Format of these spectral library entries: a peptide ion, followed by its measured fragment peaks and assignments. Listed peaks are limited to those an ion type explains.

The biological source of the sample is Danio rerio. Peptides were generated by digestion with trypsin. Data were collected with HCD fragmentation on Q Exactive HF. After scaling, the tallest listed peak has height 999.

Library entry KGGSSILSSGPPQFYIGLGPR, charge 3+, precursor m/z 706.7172
mz[120.081] = 354 (F immonium)
mz[136.076] = 216 (Y immonium)
mz[173.129] = 709 (int(SI-CO))
mz[175.120] = 181 (y(1)+)
mz[201.124] = 999 (int(SI))
mz[228.134] = 102 (int(GLG))
mz[314.208] = 172 (int(SIL))
mz[323.172] = 128 (int(PPQ))
mz[329.193] = 228 (y(3)+)
mz[428.731] = 120 (b(10)-H2O++)
mz[499.300] = 549 (y(5)+)
mz[530.293] = 229 (b(6)+)
mz[612.385] = 432 (y(6)+)
mz[622.844] = 642 (y(11)++)
mz[643.378] = 243 (b(7)+)
mz[672.352] = 116 (b(14)++)
mz[730.409] = 105 (b(8)+)
mz[775.449] = 536 (y(7)+)
mz[817.439] = 110 (b(9)+)
mz[856.453] = 190 (b(10)-H2O+)
mz[874.466] = 854 (b(10)+)
mz[922.516] = 600 (y(8)+)
mz[1033.560] = 131 (y(9)-NH3+)
mz[1050.583] = 201 (y(9)+)
mz[1147.630] = 862 (y(10)+)
Assignment confidence: 99%

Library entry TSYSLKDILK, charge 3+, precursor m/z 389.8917
mz[129.103] = 622 (y(1)-H2O+)
mz[130.086] = 552 (y(1)-NH3+)
mz[136.076] = 999 (Y immonium)
mz[147.113] = 462 (y(1)+)
mz[161.092] = 330 (a(2)+)
mz[223.107] = 757 (int(SY-CO))
mz[251.103] = 248 (int(SY))
mz[260.197] = 175 (y(2)+)
mz[408.764] = 138 (y(7)++)
mz[490.292] = 181 (y(8)++)
mz[533.811] = 248 (y(9)++)
mz[616.398] = 413 (y(5)+)
mz[816.510] = 460 (y(7)+)
Assignment confidence: 99%